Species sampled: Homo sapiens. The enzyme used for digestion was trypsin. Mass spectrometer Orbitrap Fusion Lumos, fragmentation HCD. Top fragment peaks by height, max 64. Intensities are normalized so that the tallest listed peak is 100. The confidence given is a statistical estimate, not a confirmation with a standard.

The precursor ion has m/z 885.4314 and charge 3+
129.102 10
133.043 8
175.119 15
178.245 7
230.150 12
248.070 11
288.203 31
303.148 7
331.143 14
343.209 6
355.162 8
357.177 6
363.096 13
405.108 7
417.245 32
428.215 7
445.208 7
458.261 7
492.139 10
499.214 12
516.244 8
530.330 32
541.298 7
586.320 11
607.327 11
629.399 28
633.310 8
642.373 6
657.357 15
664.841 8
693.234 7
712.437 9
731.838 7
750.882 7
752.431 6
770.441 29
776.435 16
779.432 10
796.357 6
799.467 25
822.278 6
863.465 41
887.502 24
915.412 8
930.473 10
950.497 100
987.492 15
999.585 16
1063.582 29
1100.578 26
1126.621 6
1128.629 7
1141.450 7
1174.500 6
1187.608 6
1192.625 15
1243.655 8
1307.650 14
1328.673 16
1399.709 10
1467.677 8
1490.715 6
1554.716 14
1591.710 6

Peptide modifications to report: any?
Yes, modified as follows: carbamidomethylation on C8, carbamidomethylation on C12 and oxidation on M18.

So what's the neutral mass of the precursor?
Neutral mass: 2653.272 Da; formula: (m/z − 1.00728) × 3.

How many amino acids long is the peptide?
A total of 23 residues.

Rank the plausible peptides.
* TKDLQAIC[Carbamidomethyl]GISC[Carbamidomethyl]DELSSM[Oxidation]VLELR (99%)

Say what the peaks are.
175.119 is y1 | 288.203 is y2 | 417.245 is y3 | 530.330 is y4 | 629.399 is y5 | 776.435 is y6 | 863.465 is y7 | 950.497 is y8 | 1063.582 is y9 | 1192.625 is y10 | 1307.650 is y11 | 1467.677 is y12 | 1554.716 is y13 | 230.150 is b2 | 458.261 is b4 | 586.320 is b5 | 657.357 is b6 | 770.441 is b7 | 930.473 is b8 | 987.492 is b9 | 1100.578 is b10 | 1187.608 is b11 | 731.838 is b13 2+ | 1591.710 is b14 | 796.357 is b14 2+ | 712.437 is y6-CH4SO | 799.467 is y7-CH4SO | 999.585 is y9-CH4SO | 1128.629 is y10-CH4SO | 1243.655 is y11-CH4SO | 1490.715 is y13-CH4SO | 752.431 is b7-H2O | 248.070 is int(SC[Carbamidomethyl]) | 331.143 is int(IC[Carbamidomethyl]G) | 357.177 is int(DLQ) | 363.096 is int(SC[Carbamidomethyl]D) | 405.108 is int(C[Carbamidomethyl]DE) | 428.215 is int(DLQA) | 492.139 is int(SC[Carbamidomethyl]DE) | 133.043 is imm(C(cam))

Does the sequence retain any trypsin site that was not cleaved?
1: after K2.